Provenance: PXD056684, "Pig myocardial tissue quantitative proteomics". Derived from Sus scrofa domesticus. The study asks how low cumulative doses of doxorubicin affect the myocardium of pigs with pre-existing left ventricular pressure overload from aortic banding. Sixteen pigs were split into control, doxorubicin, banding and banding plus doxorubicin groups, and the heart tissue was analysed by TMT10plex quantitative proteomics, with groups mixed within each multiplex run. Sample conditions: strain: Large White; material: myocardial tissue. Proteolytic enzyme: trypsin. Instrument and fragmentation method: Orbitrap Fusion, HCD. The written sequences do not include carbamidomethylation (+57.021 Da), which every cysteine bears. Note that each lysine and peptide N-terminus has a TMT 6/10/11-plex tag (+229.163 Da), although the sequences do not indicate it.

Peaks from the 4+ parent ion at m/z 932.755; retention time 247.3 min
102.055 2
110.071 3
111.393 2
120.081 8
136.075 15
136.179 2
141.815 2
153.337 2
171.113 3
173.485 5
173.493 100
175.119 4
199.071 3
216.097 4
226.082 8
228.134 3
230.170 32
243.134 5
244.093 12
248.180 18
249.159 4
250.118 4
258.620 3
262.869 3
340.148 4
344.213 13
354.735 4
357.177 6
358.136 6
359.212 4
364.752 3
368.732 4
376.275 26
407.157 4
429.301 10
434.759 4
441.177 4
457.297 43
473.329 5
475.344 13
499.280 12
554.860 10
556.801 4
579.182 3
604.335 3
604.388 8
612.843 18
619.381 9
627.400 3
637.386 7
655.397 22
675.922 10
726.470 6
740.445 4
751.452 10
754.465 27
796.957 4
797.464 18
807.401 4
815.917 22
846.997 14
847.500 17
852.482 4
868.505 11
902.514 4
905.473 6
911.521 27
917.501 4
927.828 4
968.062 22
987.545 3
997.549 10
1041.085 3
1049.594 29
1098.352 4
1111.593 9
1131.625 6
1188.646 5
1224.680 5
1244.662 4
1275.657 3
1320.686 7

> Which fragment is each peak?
{"376.275": "y1+", "475.344": "y2+", "604.388": "y3+", "751.452": "y4+", "554.860": "y5++", "619.381": "y6++", "675.922": "y7++", "740.445": "y8++", "797.464": "y9++", "846.997": "y10++", "911.521": "y11++", "968.062": "y12++", "1049.594": "y13++", "344.213": "b1+", "457.297": "b2+", "655.397": "b4+", "754.465": "b5+", "868.505": "b6+", "997.549": "b7+", "1111.593": "b8+", "1224.680": "b9+", "902.514": "y11-H2O++", "1041.085": "y13-NH3++", "637.386": "b4-H2O+", "429.301": "a2+", "627.400": "a4+", "726.470": "a5+", "216.097": "internal NE-CO", "226.082": "internal NE-H2O", "228.134": "internal NL", "243.134": "internal LE", "244.093": "internal NE", "357.177": "internal ENL", "358.136": "internal NEN", "407.157": "internal ENY", "441.177": "internal NYY", "102.055": "imm E", "120.081": "imm F", "136.075": "imm Y", "230.170": "cleaved tag", "847.500": "y10++ iso1"}

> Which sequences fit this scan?
NIPTVNENLENYYLEVNELEKFEVK
Confidence: 99%

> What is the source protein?
Lumican (LUM, A0A8D1H059), residues 280 to 304 (shared; other genes: 2).

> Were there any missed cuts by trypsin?
Yes: after K21 (1 in all).